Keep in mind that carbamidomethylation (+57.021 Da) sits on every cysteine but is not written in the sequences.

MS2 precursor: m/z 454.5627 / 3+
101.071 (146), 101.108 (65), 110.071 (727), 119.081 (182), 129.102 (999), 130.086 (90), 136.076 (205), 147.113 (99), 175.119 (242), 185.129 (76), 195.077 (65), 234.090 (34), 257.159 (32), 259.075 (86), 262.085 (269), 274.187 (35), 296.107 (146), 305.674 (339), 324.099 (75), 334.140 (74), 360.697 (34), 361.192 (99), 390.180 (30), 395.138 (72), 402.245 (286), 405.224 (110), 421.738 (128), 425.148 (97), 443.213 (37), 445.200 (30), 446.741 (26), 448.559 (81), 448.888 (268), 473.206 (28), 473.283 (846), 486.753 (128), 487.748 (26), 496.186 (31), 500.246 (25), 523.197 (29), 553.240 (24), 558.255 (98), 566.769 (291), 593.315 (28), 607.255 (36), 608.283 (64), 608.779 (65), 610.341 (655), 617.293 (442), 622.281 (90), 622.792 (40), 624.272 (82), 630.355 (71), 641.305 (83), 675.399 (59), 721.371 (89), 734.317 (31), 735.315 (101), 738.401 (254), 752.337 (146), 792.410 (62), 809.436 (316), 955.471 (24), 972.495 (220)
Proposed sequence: KTCYAQHAQVR
Match confidence: high
Calculated monoisotopic mass: 1360.6670 Da
Cleavages seen: 10 of 10
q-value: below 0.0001
Protein: Small ribosomal subunit protein eS1 (100115751, A0A7M7LJ09)
Precursor neutral mass: 1360.666 Da
Fragment ions: y1+ = 175.119, y2+ = 274.187, y3+ = 402.245, y4+ = 473.283, y5+ = 610.341, y5++ = 305.674, y6+ = 738.401, y7+ = 809.436, y7++ = 405.224, y8+ = 972.495, y8++ = 486.753, y9++ = 566.769, y10++ = 617.293, b3+ = 390.180, b4+ = 553.240, b6+ = 752.337, b7++ = 445.200, y2-NH3+ = 257.159, y5-NH3+ = 593.315, y6-NH3+ = 721.371, y6-NH3++ = 361.192, y7-NH3+ = 792.410, y8-NH3+ = 955.471, y9-NH3++ = 558.255, y10-H2O++ = 608.283, y10-NH3++ = 608.779, b5-NH3+ = 607.255, b6-NH3+ = 735.315, a1+ = 101.108, precursor-H2O+++ = 448.559, precursor-NH3+++ = 448.888, int(TC-CO) = 234.090, int(TC) = 262.085, int(CY-CO) = 296.107, int(CY) = 324.099, int(CYA) = 395.138, int(TCY) = 425.148, int(TCYA) = 496.186, int(CYAQ) = 523.197, Q immonium = 101.071, H immonium = 110.071, Y immonium = 136.076

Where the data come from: Organism(s): Nasonia vitripennis. The protein sample was treated with trypsin for digestion. The mass spectrometer used for acquisition was Q Exactive HF.